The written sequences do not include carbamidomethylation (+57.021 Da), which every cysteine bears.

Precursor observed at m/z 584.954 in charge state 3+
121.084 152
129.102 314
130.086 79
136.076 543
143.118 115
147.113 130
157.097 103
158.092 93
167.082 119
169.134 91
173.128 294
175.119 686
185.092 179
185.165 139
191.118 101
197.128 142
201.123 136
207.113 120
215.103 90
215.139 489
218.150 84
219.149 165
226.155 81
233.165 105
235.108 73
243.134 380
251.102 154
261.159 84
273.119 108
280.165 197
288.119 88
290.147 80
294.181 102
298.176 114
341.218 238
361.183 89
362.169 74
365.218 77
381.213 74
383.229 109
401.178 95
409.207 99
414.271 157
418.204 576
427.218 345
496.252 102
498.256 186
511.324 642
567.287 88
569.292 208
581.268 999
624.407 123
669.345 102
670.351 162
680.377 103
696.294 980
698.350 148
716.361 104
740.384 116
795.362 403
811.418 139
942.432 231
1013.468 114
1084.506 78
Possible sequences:
1. IEPSLEAAFVDYGADR	99%
Modifications: none
Elemental formula: C78H117N19O27
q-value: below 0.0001
Protein: Ribonuclease E (rne, B6EIZ2)
Location: 49-64
Measured neutral mass: 1751.840 Da
Peaks accounted for:
136.08 → Imm-Y
157.10 → internal-PS-28
158.09 → y1-17
167.08 → internal-PS-18
173.13 → internal-SL-28
175.12 → y1
185.09 → internal-PS
201.12 → internal-SL
215.10 → internal-VD
215.14 → a2
243.13 → b2
273.12 → y2-17
280.17 → internal-PSL-18
290.15 → y2
298.18 → internal-PSL
361.18 → y3
362.17 → internal-FVD
401.18 → y4-17
409.21 → b4-18
418.20 → y4
427.22 → b4
498.26 → internal-PSLEA
569.29 → internal-PSLEAA
581.27 → y5
669.35 → b6
696.29 → y6
740.38 → b7
795.36 → y7
811.42 → b8
942.43 → y8
1013.47 → y9
1084.51 → y10

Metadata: The origin of the sample is Aliivibrio salmonicida LFI1238. The sample: strain: LFI1238; medium: minimal medium with 1% beta-chitin as sole carbon source; time: mid-exponential phase. Proteolysis: trypsin. Fragmentation: HCD; instrument: Q Exactive.